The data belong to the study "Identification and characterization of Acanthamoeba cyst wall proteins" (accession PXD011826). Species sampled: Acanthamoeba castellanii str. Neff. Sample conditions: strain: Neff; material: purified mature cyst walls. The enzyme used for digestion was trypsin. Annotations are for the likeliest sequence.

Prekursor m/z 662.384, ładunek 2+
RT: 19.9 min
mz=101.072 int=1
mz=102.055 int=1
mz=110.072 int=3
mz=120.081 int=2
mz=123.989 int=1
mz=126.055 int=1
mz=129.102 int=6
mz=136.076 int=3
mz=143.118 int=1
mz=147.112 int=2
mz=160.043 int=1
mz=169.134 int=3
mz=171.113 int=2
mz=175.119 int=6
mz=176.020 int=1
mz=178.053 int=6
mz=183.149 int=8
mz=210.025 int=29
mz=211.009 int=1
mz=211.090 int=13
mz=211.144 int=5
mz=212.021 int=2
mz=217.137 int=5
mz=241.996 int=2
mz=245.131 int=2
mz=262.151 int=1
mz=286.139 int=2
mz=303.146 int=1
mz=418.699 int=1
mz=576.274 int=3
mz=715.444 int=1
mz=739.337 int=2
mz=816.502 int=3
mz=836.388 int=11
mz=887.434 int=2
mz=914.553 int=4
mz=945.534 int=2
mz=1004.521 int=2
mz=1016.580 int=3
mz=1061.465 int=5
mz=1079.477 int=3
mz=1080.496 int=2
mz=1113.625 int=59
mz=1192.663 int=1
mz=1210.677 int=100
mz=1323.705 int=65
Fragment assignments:
102.055 → Imm-E
143.118 → int VA-CO
171.113 → int VA
175.119 → y1
183.149 → a2
211.144 → b2
715.444 → y6
945.534 → y8
1016.580 → y9
1113.625 → y10
1192.663 → y11-H2O
1210.677 → y11
Potential peptides:
  IPPAETLEVAKR (prob. 99%)
Explained intensity: 49% | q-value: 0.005 | From protein: Actinrelated protein 3, putative (ACA1_396540, L8HDK5) | Protein positions: 224-235 | Protein's organism: Acanthamoeba castellanii | Precursor neutral mass: 1322.753 Da